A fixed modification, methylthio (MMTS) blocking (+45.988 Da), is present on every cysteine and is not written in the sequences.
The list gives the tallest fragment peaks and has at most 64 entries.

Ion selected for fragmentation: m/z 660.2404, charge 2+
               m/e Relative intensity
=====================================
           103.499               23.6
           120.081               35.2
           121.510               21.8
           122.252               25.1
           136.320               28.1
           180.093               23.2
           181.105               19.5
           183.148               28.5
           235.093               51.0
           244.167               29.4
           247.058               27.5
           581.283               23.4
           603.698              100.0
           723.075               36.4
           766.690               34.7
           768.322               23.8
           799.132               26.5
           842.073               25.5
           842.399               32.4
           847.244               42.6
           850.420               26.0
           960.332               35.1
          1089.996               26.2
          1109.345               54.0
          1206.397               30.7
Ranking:
  IPCLCGTESCR (prob. 90%)
Modified residues: only the fixed ones
Elemental formula: C49H86N14O16S6
Backbone bonds with an ion: 4 of 10
Species: Homo sapiens
Neutral mass: 1318.466 Da
Stretches of unproven order: C5-R11
Matched peaks:
ion	m/z
a2	183.148
y10 2+	603.698
y7	847.244
y8	960.332
y9	1109.345
y10	1206.397

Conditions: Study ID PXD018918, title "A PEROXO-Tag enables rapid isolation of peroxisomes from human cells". The biological material was derived from Homo sapiens. The peptides result from digestion with trypsin. Measured on Q Exactive HF-X.